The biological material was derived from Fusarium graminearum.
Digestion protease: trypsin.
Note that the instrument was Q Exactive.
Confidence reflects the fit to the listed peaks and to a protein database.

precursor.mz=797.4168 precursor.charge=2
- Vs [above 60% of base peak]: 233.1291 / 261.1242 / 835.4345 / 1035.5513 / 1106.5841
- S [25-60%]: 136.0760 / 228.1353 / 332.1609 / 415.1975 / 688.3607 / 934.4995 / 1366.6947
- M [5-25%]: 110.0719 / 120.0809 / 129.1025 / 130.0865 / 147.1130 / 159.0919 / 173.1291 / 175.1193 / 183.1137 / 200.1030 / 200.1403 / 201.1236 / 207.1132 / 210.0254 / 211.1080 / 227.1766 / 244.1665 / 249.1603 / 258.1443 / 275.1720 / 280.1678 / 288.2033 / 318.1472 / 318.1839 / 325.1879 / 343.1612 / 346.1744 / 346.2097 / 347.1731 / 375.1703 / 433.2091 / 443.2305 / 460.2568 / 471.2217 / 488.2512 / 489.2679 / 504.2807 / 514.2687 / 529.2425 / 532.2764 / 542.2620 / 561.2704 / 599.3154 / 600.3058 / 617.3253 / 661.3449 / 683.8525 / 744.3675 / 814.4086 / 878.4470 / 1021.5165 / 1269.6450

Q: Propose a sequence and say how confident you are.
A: LNPYATVFAQE[+14.0157]AQK
Probability: 90%
Not ruled out: -

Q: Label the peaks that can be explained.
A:
147.1130,y1
275.1720,y2
346.2097,y3
489.2679,y4
617.3253,y5
688.3607,y6
835.4345,y7
934.4995,y8
1035.5513,y9
1106.5841,y10
1269.6450,y11
1366.6947,y12
683.8525,y12++
228.1353,b2
325.1879,b3
488.2512,b4
129.1025,y1-H2O
130.0865,y1-NH3
258.1443,y2-NH3
599.3154,y5-H2O
600.3058,y5-NH3
211.1080,b2-NH3
471.2217,b4-NH3
542.2620,b5-NH3
200.1403,a2
460.2568,a4
173.1291,int(TV-CO)
183.1137,int(TV-H2O)
200.1030,int(AQ)
201.1236,int(TV)
233.1291,int(PY-CO)
261.1242,int(PY)
318.1839,int(VFA)
332.1609,int(PYA)
343.1612,int(AQE[+14.0157])
347.1731,int(FAQ)
433.2091,int(PYAT)
532.2764,int(PYATV)
120.0809,imm(F)
136.0760,imm(Y)

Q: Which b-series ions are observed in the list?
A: b2, b3 and b4.

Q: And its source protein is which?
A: Large ribosomal subunit protein uL4 C-terminal domain-containing protein (MDCFG202_LOCUS206396, A0A9N8NJJ1, Gibberella zeae), residues 1418 to 1431; number of other genes with the same peptide: 1.

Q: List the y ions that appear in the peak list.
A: y1, y2, y3, y4, y5, y6, y7, y8, y9, y10, y11 and y12.

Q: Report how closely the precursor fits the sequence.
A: Theoretical m/z 797.4172; mass error -0.5 ppm.